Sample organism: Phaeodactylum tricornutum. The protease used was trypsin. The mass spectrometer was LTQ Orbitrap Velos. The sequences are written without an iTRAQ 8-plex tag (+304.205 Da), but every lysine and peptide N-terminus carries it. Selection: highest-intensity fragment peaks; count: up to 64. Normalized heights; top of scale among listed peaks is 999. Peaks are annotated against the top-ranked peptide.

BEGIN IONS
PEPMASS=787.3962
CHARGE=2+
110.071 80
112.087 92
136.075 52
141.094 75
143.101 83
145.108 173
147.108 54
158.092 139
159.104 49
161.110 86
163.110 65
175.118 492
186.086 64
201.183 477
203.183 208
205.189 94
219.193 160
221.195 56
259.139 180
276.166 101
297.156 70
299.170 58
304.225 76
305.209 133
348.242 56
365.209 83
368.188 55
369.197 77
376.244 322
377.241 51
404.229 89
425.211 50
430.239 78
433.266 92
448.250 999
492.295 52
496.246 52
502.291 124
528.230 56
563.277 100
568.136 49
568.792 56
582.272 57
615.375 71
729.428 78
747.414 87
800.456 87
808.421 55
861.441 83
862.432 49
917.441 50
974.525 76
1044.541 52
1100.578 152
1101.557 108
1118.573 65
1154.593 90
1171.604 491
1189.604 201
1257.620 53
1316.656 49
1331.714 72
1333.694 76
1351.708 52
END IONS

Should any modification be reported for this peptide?
Yes (phosphorylation on S3).

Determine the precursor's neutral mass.
The expression (m/z − 1.00728) × 2 evaluates to 1572.778 Da.

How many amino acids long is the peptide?
12 residues.

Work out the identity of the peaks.
imm(R-NH3) 112.087 | y1-NH3 158.092 | y1 175.118 | internal NA 186.086 | y2-NH3 259.139 | y2 276.166 | internal INA 299.170 | y4-H2O 430.239 | b2 433.266 | y4 448.250 | b3-H3PO4 502.291 | y5 563.277 | b4-H3PO4 615.375 | b6-H3PO4 800.456 | y8 861.441 | y9 974.525

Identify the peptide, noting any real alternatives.
AGS(ph)INAIDATTR
Est. probability: 99%

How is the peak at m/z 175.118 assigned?
The peak at m/z 175.118 is assigned to y1, which represents the last residue (R), charge 1+.

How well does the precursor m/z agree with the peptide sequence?
Since the calculated m/z is 787.3981, the error works out to -2.4 ppm.